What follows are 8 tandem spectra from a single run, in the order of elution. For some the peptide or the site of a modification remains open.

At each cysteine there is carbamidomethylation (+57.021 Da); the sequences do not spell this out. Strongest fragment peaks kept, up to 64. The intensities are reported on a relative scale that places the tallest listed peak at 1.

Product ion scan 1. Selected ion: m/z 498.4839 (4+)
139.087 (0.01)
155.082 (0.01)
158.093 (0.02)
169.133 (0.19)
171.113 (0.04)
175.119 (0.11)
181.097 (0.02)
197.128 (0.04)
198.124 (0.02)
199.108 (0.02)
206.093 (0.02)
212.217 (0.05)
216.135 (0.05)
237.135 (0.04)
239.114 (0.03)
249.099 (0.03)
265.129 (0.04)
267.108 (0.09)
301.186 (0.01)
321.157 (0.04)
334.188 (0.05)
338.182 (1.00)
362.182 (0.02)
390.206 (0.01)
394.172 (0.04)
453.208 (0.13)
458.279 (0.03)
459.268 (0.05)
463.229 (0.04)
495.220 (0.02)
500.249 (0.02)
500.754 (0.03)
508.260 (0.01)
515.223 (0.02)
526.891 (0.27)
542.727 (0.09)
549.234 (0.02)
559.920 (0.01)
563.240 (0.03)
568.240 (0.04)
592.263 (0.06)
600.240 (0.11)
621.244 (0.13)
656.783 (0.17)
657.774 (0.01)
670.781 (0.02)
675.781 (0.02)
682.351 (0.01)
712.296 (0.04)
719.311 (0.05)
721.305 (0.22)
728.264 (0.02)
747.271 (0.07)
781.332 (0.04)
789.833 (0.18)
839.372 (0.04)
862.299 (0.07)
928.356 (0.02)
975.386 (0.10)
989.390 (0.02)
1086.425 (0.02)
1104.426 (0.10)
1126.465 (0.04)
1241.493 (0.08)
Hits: {"SKPVHELN(+0.98)REACDDYR at M+1": "strong"}
Bond coverage: 13 of 15; From protein: Matrix Gla protein (MGP, P08493); Protein's organism: Homo sapiens
Labelled peaks:
mz,ion
158.093,y1-NH3+
169.133,int PV-CO
175.119,y1+
197.128,int PV
198.124,b2-H2O+
199.108,b2-NH3+
216.135,b2+
237.135,int VH
239.114,int HE-CO
249.099,int HE-H2O
267.108,int HE
321.157,y2-NH3+
334.188,int PVH
338.182,y2+
453.208,y3+
463.229,int PVHE
495.220,int HELN(+0.98)
526.891,y12+++
542.727,y8++
559.920,y13+++
568.240,y4+
592.263,y14+++
600.240,y9++
656.783,y10++
712.296,y11-H2O++
721.305,y11++
728.264,y5+
789.833,y12++
839.372,y13++
928.356,y7+

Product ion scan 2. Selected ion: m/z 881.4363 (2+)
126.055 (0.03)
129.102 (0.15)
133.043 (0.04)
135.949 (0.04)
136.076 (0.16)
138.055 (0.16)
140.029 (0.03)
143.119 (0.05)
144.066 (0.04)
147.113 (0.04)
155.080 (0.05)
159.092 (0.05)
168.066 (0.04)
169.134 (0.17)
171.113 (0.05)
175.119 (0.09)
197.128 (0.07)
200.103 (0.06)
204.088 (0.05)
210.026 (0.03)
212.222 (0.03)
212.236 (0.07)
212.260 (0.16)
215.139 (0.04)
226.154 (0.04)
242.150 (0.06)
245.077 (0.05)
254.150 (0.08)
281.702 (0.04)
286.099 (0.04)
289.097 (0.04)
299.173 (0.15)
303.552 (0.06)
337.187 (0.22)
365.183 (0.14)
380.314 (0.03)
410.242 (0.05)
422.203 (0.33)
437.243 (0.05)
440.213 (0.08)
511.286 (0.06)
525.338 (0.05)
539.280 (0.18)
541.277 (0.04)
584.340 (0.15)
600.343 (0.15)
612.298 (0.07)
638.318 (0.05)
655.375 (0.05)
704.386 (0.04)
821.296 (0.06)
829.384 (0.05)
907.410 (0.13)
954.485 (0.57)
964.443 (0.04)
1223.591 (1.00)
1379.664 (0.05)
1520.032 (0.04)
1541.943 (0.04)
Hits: {"EGPVGVPGDP(+15.99)GEAGPIGP(+15.99)K": "very weak", "EGPVGVPGDP(+15.99)GEAGP(+15.99)IGPK": "very weak"}
Positional isomers that this scan does not fully resolve.
Labelled peaks, assuming the first:
mz,ion
129.102,y1-H2O+
143.119,int IG-CO
147.113,y1+
155.080,int GP
169.134,int PV-CO
171.113,int IG
197.128,int PV
242.150,y2-H2O+
254.150,int GPV
299.173,y3-H2O+
365.183,b4-H2O+
422.203,b5-H2O+
440.213,b5+
511.286,a6+
539.280,b6+
584.340,y6+
612.298,y13++
655.375,y7+
954.485,y10+
1223.591,y13+
1379.664,y15+

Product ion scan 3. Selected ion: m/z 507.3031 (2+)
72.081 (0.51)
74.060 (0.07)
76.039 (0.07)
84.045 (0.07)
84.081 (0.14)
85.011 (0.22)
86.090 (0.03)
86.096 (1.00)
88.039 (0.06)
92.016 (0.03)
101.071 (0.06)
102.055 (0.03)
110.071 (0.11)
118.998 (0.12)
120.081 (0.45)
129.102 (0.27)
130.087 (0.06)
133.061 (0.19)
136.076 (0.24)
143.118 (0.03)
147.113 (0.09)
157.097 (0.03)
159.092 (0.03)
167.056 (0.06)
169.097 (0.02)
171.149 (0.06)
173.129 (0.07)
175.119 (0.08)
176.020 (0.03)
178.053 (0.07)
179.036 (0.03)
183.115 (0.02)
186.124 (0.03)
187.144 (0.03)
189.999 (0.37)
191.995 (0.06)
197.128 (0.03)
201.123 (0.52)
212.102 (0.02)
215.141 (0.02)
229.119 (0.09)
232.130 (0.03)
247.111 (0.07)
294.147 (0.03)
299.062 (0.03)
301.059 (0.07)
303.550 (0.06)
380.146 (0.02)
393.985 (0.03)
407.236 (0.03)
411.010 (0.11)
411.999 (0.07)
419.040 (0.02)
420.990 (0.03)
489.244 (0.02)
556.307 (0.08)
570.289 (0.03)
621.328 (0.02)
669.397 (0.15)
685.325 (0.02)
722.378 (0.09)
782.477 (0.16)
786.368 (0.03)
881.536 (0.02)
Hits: {"KGLEQLLVGG": "strong"}
Bond coverage: 6 of 9; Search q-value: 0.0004; From protein: Collagen alpha-1(VI) chain (COL6A1, P12109); Protein's organism: Homo sapiens
Labelled peaks:
mz,ion
72.081,Imm-V
76.039,y1+
84.045,Imm-E-H2O
84.081,Imm-K-NH3
86.096,Imm-L/I
101.071,Imm-Q
102.055,Imm-E
133.061,y2+
169.097,b2-NH3+
186.124,b2+
232.130,y3+
556.307,b5+
669.397,b6+
782.477,b7+

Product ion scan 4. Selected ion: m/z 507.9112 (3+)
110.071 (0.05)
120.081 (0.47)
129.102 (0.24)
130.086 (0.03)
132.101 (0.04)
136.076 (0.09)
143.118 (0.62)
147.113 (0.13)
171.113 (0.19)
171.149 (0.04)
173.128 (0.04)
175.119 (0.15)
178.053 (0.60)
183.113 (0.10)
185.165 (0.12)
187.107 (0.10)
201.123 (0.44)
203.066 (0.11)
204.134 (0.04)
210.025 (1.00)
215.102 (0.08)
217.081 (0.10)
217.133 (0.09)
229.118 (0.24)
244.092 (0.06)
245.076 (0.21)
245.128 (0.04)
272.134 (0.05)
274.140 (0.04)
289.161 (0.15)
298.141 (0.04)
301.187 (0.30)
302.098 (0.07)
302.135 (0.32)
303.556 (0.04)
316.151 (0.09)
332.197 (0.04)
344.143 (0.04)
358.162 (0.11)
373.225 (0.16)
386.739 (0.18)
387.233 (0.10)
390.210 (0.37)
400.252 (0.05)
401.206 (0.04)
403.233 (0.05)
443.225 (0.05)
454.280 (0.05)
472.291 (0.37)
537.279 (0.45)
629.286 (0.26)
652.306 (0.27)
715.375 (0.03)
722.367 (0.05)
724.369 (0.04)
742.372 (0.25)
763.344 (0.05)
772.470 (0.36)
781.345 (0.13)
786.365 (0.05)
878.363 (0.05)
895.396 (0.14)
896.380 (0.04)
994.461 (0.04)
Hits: {"GLIDEVNQ(+0.98)DFTNR": "moderate", "GLIDEVN(+0.98)QDFTNR": "very weak"}
Positional isomers that this scan does not fully resolve.
From protein: Fibrinogen alpha chain (FGA, P02671); Protein's organism: Homo sapiens
Labelled peaks, assuming the first:
mz,ion
120.081,Imm-F
143.118,a2+
171.113,b2+
175.119,y1+
272.134,y2-NH3+
289.161,y2+
344.143,int DEV
358.162,int IDE
390.210,y3+
537.279,y4+
652.306,y5+
763.344,y6-H2O+
781.345,y6+
878.363,y7-NH3+
895.396,y7+
994.461,y8+

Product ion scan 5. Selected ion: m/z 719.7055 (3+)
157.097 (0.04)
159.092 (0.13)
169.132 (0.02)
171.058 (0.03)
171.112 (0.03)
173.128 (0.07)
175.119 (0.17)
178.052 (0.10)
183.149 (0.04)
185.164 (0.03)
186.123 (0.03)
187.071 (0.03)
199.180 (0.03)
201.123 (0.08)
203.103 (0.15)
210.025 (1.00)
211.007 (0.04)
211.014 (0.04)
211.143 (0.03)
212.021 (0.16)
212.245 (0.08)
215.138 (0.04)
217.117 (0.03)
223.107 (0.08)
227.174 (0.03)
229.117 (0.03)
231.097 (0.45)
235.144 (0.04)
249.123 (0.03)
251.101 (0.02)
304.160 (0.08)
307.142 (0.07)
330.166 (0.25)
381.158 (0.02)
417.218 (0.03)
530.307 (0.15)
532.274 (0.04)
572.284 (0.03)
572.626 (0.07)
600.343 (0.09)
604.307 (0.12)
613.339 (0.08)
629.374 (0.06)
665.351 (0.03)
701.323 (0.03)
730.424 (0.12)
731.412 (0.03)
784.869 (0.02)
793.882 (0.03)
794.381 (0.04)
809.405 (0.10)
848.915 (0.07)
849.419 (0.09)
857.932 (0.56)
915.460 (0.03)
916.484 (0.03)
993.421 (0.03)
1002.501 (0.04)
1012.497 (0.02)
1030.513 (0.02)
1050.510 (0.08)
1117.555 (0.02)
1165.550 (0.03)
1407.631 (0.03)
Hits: {"TEVIPPLIEN(+0.98)RQSWSVCK": "moderate"}
Labelled peaks:
mz,ion
159.092,Imm-W
203.103,a2+
231.097,b2+
307.142,y2+
330.166,b3+
665.351,int PPLIEN(+0.98)
809.405,y13++
849.419,y14-NH3++
857.932,y14++
1050.510,y8+
1165.550,y9+

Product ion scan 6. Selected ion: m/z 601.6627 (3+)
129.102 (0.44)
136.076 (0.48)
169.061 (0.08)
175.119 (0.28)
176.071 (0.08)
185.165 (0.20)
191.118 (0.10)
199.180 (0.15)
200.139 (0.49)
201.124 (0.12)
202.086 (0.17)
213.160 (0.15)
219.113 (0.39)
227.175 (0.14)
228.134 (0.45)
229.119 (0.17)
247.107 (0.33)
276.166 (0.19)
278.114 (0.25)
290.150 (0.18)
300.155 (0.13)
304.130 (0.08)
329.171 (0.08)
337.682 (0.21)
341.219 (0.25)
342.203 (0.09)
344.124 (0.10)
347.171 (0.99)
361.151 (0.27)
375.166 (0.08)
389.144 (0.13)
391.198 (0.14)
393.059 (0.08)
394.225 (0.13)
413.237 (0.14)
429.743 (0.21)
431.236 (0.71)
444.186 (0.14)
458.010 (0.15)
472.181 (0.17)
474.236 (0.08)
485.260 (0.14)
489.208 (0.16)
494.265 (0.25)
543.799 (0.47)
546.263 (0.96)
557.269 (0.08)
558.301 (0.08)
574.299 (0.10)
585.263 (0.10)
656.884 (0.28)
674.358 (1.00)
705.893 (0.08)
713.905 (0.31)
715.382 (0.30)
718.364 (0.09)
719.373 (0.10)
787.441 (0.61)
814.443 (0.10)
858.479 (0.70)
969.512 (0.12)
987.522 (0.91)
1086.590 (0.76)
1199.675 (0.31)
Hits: {"TQMELLQAGLSRTPTR at M+1": "moderate"}
Labelled peaks:
mz,ion
175.119,y1+
229.119,y4-NH3++
276.166,y2+
344.124,b3-NH3+
361.151,b3+
472.181,b4-H2O+
543.799,y10++
585.263,b5-H2O+
656.884,y12++
715.382,b13++
1086.590,y10+
1199.675,y11+

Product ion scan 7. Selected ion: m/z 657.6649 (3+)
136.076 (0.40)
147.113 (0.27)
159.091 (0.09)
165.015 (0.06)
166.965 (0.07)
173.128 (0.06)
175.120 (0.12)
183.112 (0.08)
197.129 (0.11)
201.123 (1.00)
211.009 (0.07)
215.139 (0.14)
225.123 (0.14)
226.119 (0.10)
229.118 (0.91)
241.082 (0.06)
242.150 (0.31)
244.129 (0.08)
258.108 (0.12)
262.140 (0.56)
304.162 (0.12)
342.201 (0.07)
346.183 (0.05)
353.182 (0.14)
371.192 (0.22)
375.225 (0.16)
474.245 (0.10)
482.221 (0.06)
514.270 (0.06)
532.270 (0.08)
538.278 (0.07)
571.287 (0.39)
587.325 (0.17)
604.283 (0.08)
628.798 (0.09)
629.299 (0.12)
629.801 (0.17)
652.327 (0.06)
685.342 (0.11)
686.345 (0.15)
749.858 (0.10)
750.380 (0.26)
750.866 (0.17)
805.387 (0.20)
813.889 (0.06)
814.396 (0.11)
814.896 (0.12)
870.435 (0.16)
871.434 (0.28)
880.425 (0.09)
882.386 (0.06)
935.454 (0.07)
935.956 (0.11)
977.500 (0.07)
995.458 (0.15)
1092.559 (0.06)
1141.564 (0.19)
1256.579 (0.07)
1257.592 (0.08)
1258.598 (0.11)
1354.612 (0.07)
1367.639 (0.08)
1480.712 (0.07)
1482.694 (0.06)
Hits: {"VELCSFSGYKIYPGHGR at M+1": "weak"}
Labelled peaks:
mz,ion
136.076,Imm-Y
175.120,y1+
201.123,a2+
229.118,b2+
262.140,y5++
342.201,b3+
686.345,y6+
814.896,y14++
871.434,y15++
935.956,y16++

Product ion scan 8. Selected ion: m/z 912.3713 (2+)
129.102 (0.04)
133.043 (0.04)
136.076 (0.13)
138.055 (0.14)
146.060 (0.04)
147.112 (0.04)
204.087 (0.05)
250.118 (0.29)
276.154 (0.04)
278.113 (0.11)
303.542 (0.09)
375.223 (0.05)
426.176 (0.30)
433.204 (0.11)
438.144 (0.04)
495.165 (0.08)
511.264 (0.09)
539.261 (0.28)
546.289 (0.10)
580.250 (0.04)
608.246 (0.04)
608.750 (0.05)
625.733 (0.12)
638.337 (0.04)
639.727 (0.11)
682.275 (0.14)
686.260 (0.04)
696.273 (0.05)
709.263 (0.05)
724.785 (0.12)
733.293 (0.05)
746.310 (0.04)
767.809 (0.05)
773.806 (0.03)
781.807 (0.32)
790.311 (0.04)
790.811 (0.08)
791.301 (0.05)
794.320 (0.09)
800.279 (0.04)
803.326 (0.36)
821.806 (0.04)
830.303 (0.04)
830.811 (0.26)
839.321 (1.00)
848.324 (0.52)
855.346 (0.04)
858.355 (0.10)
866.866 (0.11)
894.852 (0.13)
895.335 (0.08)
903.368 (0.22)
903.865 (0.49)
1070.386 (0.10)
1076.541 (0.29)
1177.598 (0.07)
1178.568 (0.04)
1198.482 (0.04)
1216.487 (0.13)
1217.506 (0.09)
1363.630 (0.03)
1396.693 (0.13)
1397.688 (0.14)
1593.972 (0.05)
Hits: {"NYCGLPGEYWLGNDK + a calcium ion in place of two protons (+37.947 Da) (site open)": "moderate"}
Labelled peaks:
mz,ion
129.102,y1-H2O+
133.043,Imm-C(cam)
136.076,Imm-Y
147.112,y1+
250.118,a2+
278.113,b2+
433.204,y4+
438.144,b3+
495.165,b4+
546.289,y5+
580.250,a5+
608.246,b5+
608.750,y10++
773.806,y13++
855.346,y14++
903.368,prec-H2O++
903.865,prec-NH3++
1198.482,y10-H2O+
1216.487,y10+

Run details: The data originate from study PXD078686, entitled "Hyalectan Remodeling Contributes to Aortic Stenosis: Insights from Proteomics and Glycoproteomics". Sample organism: Homo sapiens. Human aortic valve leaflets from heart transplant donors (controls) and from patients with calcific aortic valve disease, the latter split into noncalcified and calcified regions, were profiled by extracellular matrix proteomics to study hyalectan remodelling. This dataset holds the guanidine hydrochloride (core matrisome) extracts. The sample: material: aortic valve leaflet; extract: 4 M guanidine hydrochloride extract (core matrisome), deglycosylated. The proteins were cleaved with trypsin. Data were collected with HCD fragmentation on Q Exactive HF.